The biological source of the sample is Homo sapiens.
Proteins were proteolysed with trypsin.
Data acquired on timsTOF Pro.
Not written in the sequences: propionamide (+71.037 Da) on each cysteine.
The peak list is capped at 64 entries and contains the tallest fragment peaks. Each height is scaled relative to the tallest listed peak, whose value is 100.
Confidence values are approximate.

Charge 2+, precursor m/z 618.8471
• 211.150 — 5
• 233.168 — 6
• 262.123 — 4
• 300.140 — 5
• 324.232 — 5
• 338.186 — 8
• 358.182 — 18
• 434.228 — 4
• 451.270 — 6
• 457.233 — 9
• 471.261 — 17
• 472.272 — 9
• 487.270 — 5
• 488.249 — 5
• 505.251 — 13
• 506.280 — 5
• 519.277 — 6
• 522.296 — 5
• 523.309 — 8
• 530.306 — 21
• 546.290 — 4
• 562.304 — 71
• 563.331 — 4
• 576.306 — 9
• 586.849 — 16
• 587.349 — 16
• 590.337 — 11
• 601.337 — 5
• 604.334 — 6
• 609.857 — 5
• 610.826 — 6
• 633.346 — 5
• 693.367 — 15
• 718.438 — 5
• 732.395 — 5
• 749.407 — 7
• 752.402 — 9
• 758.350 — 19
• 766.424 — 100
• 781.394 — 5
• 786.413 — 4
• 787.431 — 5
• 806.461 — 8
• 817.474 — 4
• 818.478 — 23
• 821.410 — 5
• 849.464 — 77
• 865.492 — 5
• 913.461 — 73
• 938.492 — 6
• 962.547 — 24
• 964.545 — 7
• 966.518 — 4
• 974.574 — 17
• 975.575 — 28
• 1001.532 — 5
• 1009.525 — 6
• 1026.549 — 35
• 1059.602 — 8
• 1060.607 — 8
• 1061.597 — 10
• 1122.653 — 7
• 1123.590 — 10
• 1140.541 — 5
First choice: LPIM[+15.9949]FPALYR [confident, 98%]
PTMs: oxidation on M4
Elemental formula: C60H93N13O13S
Theoretical neutral mass: 1235.6737 Da
Precursor mass error: +4.8 ppm
Intensity explained: 64%
From protein: Serine/threonine-protein phosphatase 2A 56 kDa regulatory subunit delta isoform (PPP2R5D, Q14738)
Location: 443-452
Species: Homo sapiens
Measured neutral mass: 1235.680 Da
Peptide ends: one end was not made by the enzyme
Order taken from the database: F5-P6, Y9-R10
Ion assignments: 324.232 b3; 338.186 y2; 358.182 int(PIM[+15.9949]); 451.270 y3; 457.233 y7++; 471.261 b4; 505.251 int(PIM[+15.9949]F); 522.296 y4; 530.306 y9-CH4SO++; 562.304 y9++; 586.849 parent-CH4SO++; 587.349 parent-CH4SO++ isotope; 749.407 y6-NH3; 766.424 y6; 786.413 b7; 849.464 y7-CH4SO; 913.461 y7; 962.547 y8-CH4SO; 1009.525 y8-NH3; 1026.549 y8; 1059.602 y9-CH4SO; 1060.607 y9-CH4SO isotope; 1123.590 y9